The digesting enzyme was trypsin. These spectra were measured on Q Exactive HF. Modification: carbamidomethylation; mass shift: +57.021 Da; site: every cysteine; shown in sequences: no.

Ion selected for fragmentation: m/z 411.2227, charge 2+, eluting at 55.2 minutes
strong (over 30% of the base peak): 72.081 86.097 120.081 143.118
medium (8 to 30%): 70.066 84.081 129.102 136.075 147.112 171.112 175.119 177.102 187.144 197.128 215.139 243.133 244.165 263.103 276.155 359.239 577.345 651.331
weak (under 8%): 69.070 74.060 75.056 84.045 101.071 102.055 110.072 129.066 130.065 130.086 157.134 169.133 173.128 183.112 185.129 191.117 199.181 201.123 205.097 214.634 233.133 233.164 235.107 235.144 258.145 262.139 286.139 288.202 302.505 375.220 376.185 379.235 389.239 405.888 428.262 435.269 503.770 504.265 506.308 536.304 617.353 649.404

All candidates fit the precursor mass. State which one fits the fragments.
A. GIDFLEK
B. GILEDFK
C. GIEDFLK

Selected: A, GIDFLEK.

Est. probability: 0.99
Fragment matches:
* 84.045 = imm. E-H2O
* 84.081 = imm. K-NH3
* 86.097 = imm. L/I
* 102.055 = imm. E
* 120.081 = imm. F
* 129.102 = y1-H2O
* 130.086 = y1-NH3
* 143.118 = a2
* 147.112 = y1
* 171.112 = b2
* 215.139 = internal LE-CO
* 235.107 = internal DF-CO
* 243.133 = internal LE
* 258.145 = a3
* 263.103 = internal DF
* 276.155 = y2
* 286.139 = b3
* 376.185 = internal IDF
* 389.239 = y3
* 536.304 = y4
* 651.331 = y5